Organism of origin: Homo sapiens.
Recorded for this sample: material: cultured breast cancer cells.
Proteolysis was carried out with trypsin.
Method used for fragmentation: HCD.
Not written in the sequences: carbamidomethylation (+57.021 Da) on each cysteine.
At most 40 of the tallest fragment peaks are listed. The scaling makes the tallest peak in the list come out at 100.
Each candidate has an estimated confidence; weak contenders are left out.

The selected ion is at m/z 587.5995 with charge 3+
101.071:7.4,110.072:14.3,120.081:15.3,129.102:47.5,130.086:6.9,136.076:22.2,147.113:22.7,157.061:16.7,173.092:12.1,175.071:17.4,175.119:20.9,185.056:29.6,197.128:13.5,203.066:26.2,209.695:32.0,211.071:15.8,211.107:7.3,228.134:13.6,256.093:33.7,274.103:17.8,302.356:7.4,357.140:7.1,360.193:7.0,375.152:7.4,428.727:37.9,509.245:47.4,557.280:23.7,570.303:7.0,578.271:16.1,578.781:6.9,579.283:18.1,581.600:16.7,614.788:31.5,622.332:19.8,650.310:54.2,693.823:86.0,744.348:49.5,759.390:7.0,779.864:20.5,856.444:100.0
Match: N[+0.9840]SATSADEQPHIGNYR
Confidence: 0.99
Elemental formula: C72H109N23O29 | Calculated monoisotopic mass: 1759.7762 Da | Precursor error: +0.3 ppm | Backbone bonds with an ion: 11 of 15 | Protein: Serine/threonine-protein kinase MARK2 (MARK2, Q7KZI7) | Residues: 39-54 | Protein's organism: Homo sapiens | Measured neutral mass: 1759.777 Da | Residues the ladder does not order: N1-S2, E8-Q9, G13-Y15
Peak labels: 175.119 -> y1 +R; 509.245 -> y4 +GNY; 622.332 -> y5 +I; 759.390 -> y6 +H; 856.444 -> y7 +P; 428.727 -> y7^2; 557.280 -> y9^2 +EQ; 614.788 -> y10^2 +D; 650.310 -> y11^2 +A; 693.823 -> y12^2 +S; 744.348 -> y13^2 +T; 779.864 -> y14^2 +A; 203.066 -> b2 +N[+0.9840]S; 274.103 -> b3 +A; 375.152 -> b4 +T; 185.056 -> b2-H2O; 256.093 -> b3-H2O; 357.140 -> b4-H2O; 175.071 -> a2; 581.600 -> parent-H2O^3; 173.092 -> AT internal; 101.071 -> immonium Q; 110.072 -> immonium H; 136.076 -> immonium Y